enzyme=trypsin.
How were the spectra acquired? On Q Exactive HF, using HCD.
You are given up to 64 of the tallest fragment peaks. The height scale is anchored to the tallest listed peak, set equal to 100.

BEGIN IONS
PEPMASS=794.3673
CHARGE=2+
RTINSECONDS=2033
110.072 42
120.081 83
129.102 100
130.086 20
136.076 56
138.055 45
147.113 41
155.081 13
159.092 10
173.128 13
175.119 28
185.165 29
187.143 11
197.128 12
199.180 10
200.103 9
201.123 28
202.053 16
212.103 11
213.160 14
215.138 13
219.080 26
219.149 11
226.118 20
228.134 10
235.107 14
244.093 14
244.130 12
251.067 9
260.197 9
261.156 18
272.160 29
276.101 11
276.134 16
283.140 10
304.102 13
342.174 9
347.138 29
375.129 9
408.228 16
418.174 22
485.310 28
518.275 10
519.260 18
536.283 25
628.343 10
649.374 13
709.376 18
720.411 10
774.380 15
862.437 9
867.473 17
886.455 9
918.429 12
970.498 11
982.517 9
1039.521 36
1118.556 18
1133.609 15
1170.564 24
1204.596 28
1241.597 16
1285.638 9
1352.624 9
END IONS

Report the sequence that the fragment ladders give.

For the precursor at m/z 794.3673 in charge state 2+, the neutral mass is 1586.720 Da.

Start at 19.018 (water plus a proton) and follow the y series from the C-terminus:
y1 147.113: +128.095 = K
y2 261.156: +114.043 = N
y3 408.228: +147.072 = F
y4 536.283: +128.055 = Q
y5 649.374: +113.091 = L/I
y6 720.411: +71.037 = A
y7 867.473: +147.062 = F
y9 1039.521: +172.048 = perhaps D + G (order unknown)
y10 1170.564: +131.043 = M
y11 1241.597: +71.033 = A
What is left from the last y ion to MH+: 346.13 = an unresolved gap

Start at 1.007 (a proton) and follow the b series from the N-terminus:
b2 219.080: +218.073 = perhaps A + M(+15.99), or M + S (order unknown)
b3 347.138: +128.058 = Q
b4 418.174: +71.036 = A

Sequence with mass gaps: <gap 218.073>QAM<gap 172.048>FALQFNK. Each L may be isoleucine.

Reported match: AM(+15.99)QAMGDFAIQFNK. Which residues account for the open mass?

The gap of 218.073 is AM(+15.99), calculated 218.073.
The gap of 172.048 is GD, calculated 172.048.
The peptide's calculated mass is 1586.722 Da.

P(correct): 99%
Assignments: y1-H2O+ 129.102; Imm-F 120.081; y1+ 147.113; y9+ 1039.521; b3+ 347.138; b2+ 219.080; y4+ 536.283; y10+ 1170.564; b4+ 418.174; y1-NH3+ 130.086; y2+ 261.156; y4-NH3+ 519.260; y7+ 867.473; y11+ 1241.597; y3+ 408.228; b2-CH4SO+ 155.081; y5+ 649.374; y2-NH3+ 244.130; y6+ 720.411; y4-H2O+ 518.275; b3-CH4SO+ 283.140; y12-NH3+ 1352.624